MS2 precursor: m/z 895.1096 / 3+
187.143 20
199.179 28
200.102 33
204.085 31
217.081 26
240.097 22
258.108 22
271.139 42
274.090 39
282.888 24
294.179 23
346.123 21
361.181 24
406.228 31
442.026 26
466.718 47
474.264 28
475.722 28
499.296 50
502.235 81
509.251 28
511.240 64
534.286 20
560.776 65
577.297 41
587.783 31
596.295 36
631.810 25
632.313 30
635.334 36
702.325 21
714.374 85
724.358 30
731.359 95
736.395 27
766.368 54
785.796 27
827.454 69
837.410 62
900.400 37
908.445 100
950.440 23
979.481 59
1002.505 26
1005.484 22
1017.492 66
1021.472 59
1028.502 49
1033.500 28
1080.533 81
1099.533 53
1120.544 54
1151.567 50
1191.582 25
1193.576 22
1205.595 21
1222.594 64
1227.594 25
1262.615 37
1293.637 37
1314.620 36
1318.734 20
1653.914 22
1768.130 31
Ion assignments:
y(4) 406.228
y(5) 534.286
y(6) 635.334
y(7) 766.368
y(8) 837.410
y(9) 908.445
y(10) 979.481
y(11) 1080.533
y(12) 1151.567
y(13) 1222.594
y(14) 1293.637
b(3) 271.139
b(9) 950.440
b(9)(2+) 475.722
b(10) 1021.472
b(10)(2+) 511.240
b(11) 1120.544
b(11)(2+) 560.776
b(12) 1191.582
b(12)(2+) 596.295
b(13) 1262.615
b(13)(2+) 631.810
b(15)(2+) 731.359
b(9)-H2O(2+) 466.718
b(10)-H2O(2+) 502.235
b(12)-NH3(2+) 587.783
internal AQ 200.102
b(13)(2+)+i 632.313
ID: AAQHQANQTAVAAQAAATAAAMTQSTAK
Chance of being right: 99%
Modifications: none
Calculated monoisotopic mass: 2682.3144 Da
Precursor error: -2.8 ppm
Explained intensity: 54%
Cleavages seen: 17 of 27
Taxon: Sparus aurata
Order not shown by the fragments: A1-Q3, H4-T9, S25-K28

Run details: The sample derives from Sparus aurata. The proteins were cleaved with trypsin. Spectra from Q Exactive.